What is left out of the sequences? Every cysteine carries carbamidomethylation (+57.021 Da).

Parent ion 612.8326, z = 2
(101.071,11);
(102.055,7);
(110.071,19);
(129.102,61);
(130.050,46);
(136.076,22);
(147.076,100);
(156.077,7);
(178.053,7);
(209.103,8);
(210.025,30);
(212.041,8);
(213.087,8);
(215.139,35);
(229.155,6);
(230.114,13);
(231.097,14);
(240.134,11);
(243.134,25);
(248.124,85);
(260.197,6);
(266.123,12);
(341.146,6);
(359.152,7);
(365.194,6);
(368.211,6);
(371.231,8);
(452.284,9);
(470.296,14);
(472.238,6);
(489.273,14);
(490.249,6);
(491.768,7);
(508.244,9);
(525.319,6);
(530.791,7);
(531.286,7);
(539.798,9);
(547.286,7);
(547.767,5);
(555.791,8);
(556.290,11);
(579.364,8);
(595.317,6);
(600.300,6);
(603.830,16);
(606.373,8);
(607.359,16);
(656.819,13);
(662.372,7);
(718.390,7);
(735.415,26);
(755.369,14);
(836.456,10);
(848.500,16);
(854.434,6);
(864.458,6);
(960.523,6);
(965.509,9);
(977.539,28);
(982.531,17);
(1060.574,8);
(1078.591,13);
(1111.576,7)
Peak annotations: {"147.08": "y1 +Q", "248.12": "y2 +T", "490.25": "y4 +LE", "755.37": "y6 +HQ", "854.43": "y7 +V", "982.53": "y8 +K", "491.77": "y8^2", "1111.58": "y9 +E", "556.29": "y9^2", "243.13": "b2 +IE", "371.23": "b3 +K", "470.30": "b4 +V", "607.36": "b5 +H", "735.42": "b6 +Q", "368.21": "b6^2", "848.50": "b7 +L", "977.54": "b8 +E", "489.27": "b8^2", "1078.59": "b9 +T", "539.80": "b9^2", "130.05": "y1-NH3", "230.11": "y2-H2O", "231.10": "y2-NH3", "359.15": "y3-H2O", "472.24": "y4-H2O", "600.30": "y5-H2O", "965.51": "y8-NH3", "547.29": "y9-H2O^2", "452.28": "b4-H2O", "718.39": "b6-NH3", "960.52": "b8-NH3", "1060.57": "b9-H2O", "530.79": "b9-H2O^2", "531.29": "b9-NH3^2", "215.14": "a2", "579.36": "a5", "603.83": "precursor-H2O^2", "266.12": "int(HQ)", "365.19": "int(VHQ)", "101.07": "imm. Q", "102.06": "imm. E", "110.07": "imm. H"}
Putative peptide: IEKVHQLETQ, 99%
Formula: C53H89N15O18
Precursor mass error: -0.3 ppm
Cleavages seen: 9 of 9
Protein match: Alpha-internexin (INA, Q16352)
Location: 109-118
Organism: Homo sapiens
Neutral mass: 1223.651 Da
Peptide ends: one end was not made by the enzyme

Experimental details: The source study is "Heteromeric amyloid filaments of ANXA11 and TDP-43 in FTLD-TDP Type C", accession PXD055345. Organism(s): Homo sapiens. Recorded for this sample: material: prefrontal cortex, sarkosyl-insoluble filament extract; clinical group: FTLD-TDP type C; extract: sarkosyl-insoluble, chymotrypsin digest; fraction: 1. Cleavage enzyme: chymotrypsin. The instrument was Q Exactive Plus, and the fragmentation method was HCD.